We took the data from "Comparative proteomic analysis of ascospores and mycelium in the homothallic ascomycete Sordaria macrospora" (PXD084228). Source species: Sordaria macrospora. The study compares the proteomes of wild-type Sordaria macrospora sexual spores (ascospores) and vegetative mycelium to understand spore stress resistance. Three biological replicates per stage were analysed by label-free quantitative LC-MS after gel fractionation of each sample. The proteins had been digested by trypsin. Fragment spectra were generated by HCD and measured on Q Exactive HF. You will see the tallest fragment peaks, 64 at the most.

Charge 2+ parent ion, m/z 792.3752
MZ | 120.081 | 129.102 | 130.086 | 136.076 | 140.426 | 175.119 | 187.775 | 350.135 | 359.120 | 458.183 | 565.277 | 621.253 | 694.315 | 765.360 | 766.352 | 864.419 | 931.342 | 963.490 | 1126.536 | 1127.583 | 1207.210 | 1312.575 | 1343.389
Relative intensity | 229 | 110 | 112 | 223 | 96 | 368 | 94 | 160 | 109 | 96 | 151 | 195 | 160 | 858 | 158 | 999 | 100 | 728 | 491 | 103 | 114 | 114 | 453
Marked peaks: y(8) (864.419) | y(7) (765.360) | y(9) (963.490) | y(10) (1126.536) | y(1) (175.119) | imm(F) (120.081) | imm(Y) (136.076) | b(6) (621.253) | internal DAY (350.135) | y(6) (694.315) | y(5) (565.277) | a(2) (129.102) | internal GDDA (359.120) | b(5) (458.183)
Sequence: VGDDAYVVAEGGFER (99%)
Modifications: none
Calculated mass: 1582.7264 Da
Cleavages seen: 7 of 14
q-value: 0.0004
Protein: isoleucine--tRNA ligase (SMACR_00199, A0A8S9A8X1)
Species: Sordaria macrospora
Residues whose order the peaks leave open: V1-A5, G11-E14